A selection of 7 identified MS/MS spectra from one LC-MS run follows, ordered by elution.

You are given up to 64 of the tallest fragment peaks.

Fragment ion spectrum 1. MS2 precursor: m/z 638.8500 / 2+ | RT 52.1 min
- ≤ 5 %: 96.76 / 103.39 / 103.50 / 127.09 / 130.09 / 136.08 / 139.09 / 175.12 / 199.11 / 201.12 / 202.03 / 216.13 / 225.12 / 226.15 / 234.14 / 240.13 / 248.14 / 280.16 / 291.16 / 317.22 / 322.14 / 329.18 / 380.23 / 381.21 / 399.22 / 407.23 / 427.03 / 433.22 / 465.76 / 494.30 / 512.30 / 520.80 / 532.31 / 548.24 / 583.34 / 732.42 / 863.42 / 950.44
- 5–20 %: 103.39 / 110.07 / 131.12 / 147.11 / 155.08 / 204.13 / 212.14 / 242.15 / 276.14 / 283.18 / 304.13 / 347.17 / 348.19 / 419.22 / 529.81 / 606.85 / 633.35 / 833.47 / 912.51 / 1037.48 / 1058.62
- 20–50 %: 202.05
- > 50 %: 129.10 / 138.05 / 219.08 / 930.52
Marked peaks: y1 = 147.11 | y2 = 234.14 | y3 = 291.16 | y4 = 348.19 | y5 = 419.22 | y6 = 532.31 | y7 = 633.35 | y8 = 732.42 | y9 = 833.47 | y10 = 930.52 | y10²⁺ = 465.76 | y11 = 1058.62 | y11²⁺ = 529.81 | b2 = 219.08 | b3 = 347.17 | y1-H2O = 129.10 | y1-NH3 = 130.09 | y2-H2O = 216.13 | y10-H2O = 912.51 | y11-H2O²⁺ = 520.80 | b2-CH4SO = 155.08 | b3-CH4SO = 283.18 | b4-CH4SO = 380.23 | precursor-CH4SO²⁺ = 606.85 | internal-PT = 199.11 | internal-TV = 201.12 | internal-KP = 226.15 | internal-IAG = 242.15 | internal-M(ox)K = 276.14 | internal-PTVT = 399.22 | internal-PTVTIA = 583.34
Ranking:
* AM(ox)KPTVTIAGGSK (very high)
Chemical formula: C54H97N15O18S
Error: -0.2 ppm
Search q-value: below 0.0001
Protein match: Copper acquisition factor BIM1-like domain-containing protein (TRIADDRAFT_64148, B3S475)

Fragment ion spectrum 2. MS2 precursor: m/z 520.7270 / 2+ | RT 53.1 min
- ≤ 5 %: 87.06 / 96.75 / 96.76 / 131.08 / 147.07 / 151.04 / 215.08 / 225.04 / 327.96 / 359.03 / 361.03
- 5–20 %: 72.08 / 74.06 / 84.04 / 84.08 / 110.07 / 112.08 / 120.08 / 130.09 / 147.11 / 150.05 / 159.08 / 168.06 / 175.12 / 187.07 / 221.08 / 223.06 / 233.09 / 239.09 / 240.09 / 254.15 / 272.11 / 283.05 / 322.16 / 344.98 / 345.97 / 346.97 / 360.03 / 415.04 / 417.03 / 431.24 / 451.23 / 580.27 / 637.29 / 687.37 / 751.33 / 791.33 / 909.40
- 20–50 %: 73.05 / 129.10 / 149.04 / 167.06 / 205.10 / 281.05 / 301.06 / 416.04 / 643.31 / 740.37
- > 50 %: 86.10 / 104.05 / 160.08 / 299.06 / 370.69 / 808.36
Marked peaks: y1 = 175.12 | y3 = 451.23 | y4 = 580.27 | y5 = 637.29 | y6 = 751.33 | y7 = 808.36 | y8 = 909.40 | b2 = 233.09 | y7-NH3 = 791.33 | b2-H2O = 215.08 | b3-H2O = 272.11 | a2 = 205.10 | imm(T) = 74.06 | imm(E-H2O) = 84.04 | imm(N) = 87.06 | imm(M) = 104.05 | imm(F) = 120.08
Ranking:
* MTGNGEFER (very high)
Chemical formula: C42H65N13O16S
Error: +0.1 ppm
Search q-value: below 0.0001
Protein match: Microsomal glutathione S-transferase 2 (TRIADDRAFT_53353, B3RP01)

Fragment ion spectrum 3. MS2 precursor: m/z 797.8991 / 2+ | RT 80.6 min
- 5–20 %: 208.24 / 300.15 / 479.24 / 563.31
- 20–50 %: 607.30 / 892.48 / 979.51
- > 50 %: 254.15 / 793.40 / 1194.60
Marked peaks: y5 = 479.24 | y6 = 607.30 | y8 = 793.40 | y9 = 892.48 | y10 = 979.51 | y12 = 1194.60 | b3-H2O = 254.15
Ranking:
* GTIETNSVSVQSSTGK (high)
Chemical formula: C64H111N19O28
Error: -0.6 ppm
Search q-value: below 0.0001
Protein match: Calponin-homology (CH) domain-containing protein (TRIADDRAFT_58131, B3S0Y6)

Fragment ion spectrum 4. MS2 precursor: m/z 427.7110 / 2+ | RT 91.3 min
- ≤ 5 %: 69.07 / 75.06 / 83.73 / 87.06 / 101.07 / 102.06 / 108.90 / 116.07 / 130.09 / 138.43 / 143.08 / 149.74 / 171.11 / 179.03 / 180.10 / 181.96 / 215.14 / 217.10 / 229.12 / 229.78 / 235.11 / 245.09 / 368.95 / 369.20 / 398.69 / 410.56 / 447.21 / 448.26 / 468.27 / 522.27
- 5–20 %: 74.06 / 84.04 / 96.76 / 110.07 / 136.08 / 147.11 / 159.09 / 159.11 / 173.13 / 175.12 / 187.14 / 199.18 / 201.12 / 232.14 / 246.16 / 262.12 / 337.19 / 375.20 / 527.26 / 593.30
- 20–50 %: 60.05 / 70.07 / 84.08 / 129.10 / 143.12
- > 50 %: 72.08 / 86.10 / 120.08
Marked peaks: y1 = 175.12 | y2 = 246.16 | y3 = 375.20 | y4 = 522.27 | y5 = 593.30 | b2 = 262.12 | b2-NH3 = 245.09 | imm(E-H2O) = 84.04 | imm(N) = 87.06 | imm(E) = 102.06 | imm(F) = 120.08
Ranking:
* FNAFEAR (very high)
Chemical formula: C39H55N11O11
Error: -0.9 ppm
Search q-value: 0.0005
Protein match: Uncharacterized protein (TRIADDRAFT_60356, B3S7Z9)

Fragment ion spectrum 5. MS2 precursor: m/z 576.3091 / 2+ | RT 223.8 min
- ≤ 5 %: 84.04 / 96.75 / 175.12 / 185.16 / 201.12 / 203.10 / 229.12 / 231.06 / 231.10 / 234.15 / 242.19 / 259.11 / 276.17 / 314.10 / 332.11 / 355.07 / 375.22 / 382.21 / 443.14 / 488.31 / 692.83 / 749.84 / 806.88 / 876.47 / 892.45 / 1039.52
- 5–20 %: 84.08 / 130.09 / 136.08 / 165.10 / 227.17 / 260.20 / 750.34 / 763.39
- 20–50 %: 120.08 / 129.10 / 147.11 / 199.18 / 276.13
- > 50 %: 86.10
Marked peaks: y1 = 147.11 | y7 = 763.39 | y7²⁺ = 382.21 | y8 = 876.47 | b2 = 276.13 | y1-H2O = 129.10 | y1-NH3 = 130.09 | b2-NH3 = 259.11 | imm(E-H2O) = 84.04 | imm(K-NH3) = 84.08 | imm(L/I) = 86.10 | imm(F) = 120.08
Ranking:
* FQLPEGFSVK (high)
Chemical formula: C55H82N12O15
Error: +1.2 ppm
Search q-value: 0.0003
Protein match: AB hydrolase-1 domain-containing protein (TRIADDRAFT_64238, B3S705)

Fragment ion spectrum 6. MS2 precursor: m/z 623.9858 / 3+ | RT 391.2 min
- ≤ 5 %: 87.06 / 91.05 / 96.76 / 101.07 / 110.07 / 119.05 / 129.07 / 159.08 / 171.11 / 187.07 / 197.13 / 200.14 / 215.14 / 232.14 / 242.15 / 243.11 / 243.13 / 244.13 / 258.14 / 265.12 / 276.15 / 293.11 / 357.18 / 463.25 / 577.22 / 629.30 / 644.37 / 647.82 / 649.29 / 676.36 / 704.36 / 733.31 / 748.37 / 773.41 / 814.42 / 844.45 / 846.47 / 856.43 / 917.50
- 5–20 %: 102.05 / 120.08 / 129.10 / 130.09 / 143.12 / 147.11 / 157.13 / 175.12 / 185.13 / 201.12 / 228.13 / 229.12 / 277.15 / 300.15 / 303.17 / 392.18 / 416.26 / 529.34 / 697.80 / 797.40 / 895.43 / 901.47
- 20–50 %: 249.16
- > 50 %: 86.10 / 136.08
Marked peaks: y1 = 147.11 | y2 = 276.15 | y5 = 649.29 | y6 = 748.37 | y7 = 895.43 | y11²⁺ = 647.82 | y12²⁺ = 704.36 | y14²⁺ = 797.40 | b2 = 277.15 | b3 = 392.18 | y1-H2O = 129.10 | y1-NH3 = 130.09 | y2-H2O = 258.14 | a2 = 249.16 | internal-IG-CO = 143.12 | internal-AI-CO = 157.13 | internal-DA-CO = 159.08 | internal-IG = 171.11 | internal-AI = 185.13 | internal-DA = 187.07 | internal-LD-CO = 201.12 | internal-LD = 229.12 | internal-AIG = 242.15 | internal-NQ = 243.11 | internal-DK = 244.13 | internal-LDA = 300.15 | internal-DAIG = 357.18 | imm(L/I) = 86.10 | imm(N) = 87.06 | imm(Q) = 101.07 | imm(E) = 102.05 | imm(F) = 120.08 | imm(Y) = 136.08
Ranking:
* YLDAIGVDKFVNQMEK (very high)
Chemical formula: C84H132N20O26S
Error: +0.7 ppm
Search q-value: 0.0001
Protein match: enoyl-CoA hydratase (TRIADDRAFT_58079, B3S2M5)

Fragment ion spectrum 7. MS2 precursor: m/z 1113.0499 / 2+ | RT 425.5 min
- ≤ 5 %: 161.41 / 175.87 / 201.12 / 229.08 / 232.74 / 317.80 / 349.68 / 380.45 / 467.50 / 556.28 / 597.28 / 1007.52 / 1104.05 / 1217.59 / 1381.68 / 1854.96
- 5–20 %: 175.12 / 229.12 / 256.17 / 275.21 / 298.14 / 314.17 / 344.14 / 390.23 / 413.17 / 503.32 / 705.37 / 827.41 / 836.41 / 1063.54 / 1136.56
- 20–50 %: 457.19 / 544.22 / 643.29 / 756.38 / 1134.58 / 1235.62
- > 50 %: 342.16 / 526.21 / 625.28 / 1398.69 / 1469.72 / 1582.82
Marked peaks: y2 = 275.21 | y3 = 390.23 | y4 = 503.32 | y6 = 705.37 | y7 = 836.41 | y9 = 1063.54 | y10 = 1134.58 | y11 = 1235.62 | y12 = 1398.69 | y13 = 1469.72 | y14 = 1582.82 | b2 = 229.08 | b3 = 342.16 | b4 = 457.19 | b5 = 544.22 | b6 = 643.29 | b7 = 756.38 | b8 = 827.41 | b5-H2O = 526.21 | b6-H2O = 625.28 | a3 = 314.17 | precursor-H2O²⁺ = 1104.05 | internal-DL-CO = 201.12 | internal-DL = 229.12 | internal-DLD = 344.14
Ranking:
* (ac)-ADLDSVLAYTANLMSDIDKK (very high)
Chemical formula: C96H157N23O35S
Error: -3.6 ppm
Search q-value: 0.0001
Protein match: U6 snRNA-associated Sm-like protein LSm1 (LSM1, B3S3F7)

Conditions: The sample material stems from Trichoplax sp. H2. Metaproteomics of whole Trichoplax H2 animals hosting two intracellular bacterial symbionts. Pooled samples of 10 or 30 individuals were analysed to characterise symbiont physiology. No experimental contrast between conditions is designed. Enzyme: trypsin. Instrument: Q Exactive (fragmentation by HCD).